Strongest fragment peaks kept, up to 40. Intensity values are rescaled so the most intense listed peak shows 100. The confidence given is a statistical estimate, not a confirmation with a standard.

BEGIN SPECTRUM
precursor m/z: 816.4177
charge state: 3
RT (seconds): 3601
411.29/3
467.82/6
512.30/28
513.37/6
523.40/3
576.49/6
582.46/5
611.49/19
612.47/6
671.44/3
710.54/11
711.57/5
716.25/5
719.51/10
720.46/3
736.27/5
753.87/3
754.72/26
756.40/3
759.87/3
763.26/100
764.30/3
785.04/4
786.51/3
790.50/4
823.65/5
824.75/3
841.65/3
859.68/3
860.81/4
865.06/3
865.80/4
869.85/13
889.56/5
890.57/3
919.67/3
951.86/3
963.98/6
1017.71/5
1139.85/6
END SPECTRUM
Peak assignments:
411.29 → y3
512.30 → y4
611.49 → y5
710.54 → y6
823.65 → y7
865.06 → y15²⁺
523.40 → b6
719.51 → b8
790.50 → b9
889.56 → b10
1017.71 → b11
869.85 → b17²⁺
513.37 → y4 iso1
612.47 → y5 iso1
711.57 → y6 iso1
720.46 → b8 iso1
890.57 → b10 iso1
Peptide call: AVAGSHPVAVQC(triox)QEAQLVVTVHR, probability 85% / none of these, probability 15%
Modified residues: trioxidation on C12
Chemical formula: C103H171N33O34S
Calculated monoisotopic mass: 2446.2387 Da
Precursor mass error: -3.0 ppm
Matched intensity: 39%
Bonds covered: 10 of 22
Residues whose order the peaks leave open: A1-H6, P7-V8, C12-Q16, V21-R23

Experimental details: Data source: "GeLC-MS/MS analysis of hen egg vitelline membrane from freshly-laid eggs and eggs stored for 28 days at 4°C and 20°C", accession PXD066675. Sample origin: Gallus gallus. The study asks how the proteome of the hen egg vitelline membrane changes during 28 days of egg storage at 4 °C and at 20 °C. Membranes from freshly laid eggs and from stored eggs were pooled (six pools of four eggs per condition) and analysed by label-free GeLC-MS/MS in technical triplicate. The sample: strain: Lohmann Tradition laying hens; material: egg vitelline membrane; time: 28 days storage; treatment: storage at 4 °C. Protease: trypsin. Source instrument: LTQ Orbitrap Velos. Fragment m/z values are accurate only to about 0.5.